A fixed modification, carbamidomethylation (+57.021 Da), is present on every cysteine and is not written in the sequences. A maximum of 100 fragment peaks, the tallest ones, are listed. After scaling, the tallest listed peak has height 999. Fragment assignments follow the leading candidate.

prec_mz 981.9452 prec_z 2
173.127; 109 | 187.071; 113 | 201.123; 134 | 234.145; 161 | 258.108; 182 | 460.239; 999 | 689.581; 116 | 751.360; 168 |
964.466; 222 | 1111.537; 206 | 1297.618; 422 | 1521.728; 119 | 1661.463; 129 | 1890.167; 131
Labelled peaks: 234.145 y2, 460.239 y4, 751.360 y6, 964.466 y9, 1111.537 y10, 1297.618 y11, 187.071 b2
Call: DATTNYWFGGVYQPESK
Confidence in the match: high
Alternative assignments: none
Modified residues: none
Elemental formula: C90H123N21O29
Monoisotopic mass: 1961.8796 Da
Precursor error: -1.9 ppm

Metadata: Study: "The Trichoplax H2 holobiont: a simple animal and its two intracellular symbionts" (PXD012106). Sample source (organism): Trichoplax sp. H2. Metaproteomics of whole Trichoplax H2 animals hosting two intracellular bacterial symbionts. Pooled samples of 10 or 30 individuals were analysed to characterise symbiont physiology. No experimental contrast between conditions is designed. Experimental condition: material: whole animals. The proteins had been digested by trypsin. Instrument and fragmentation method: Q Exactive, HCD.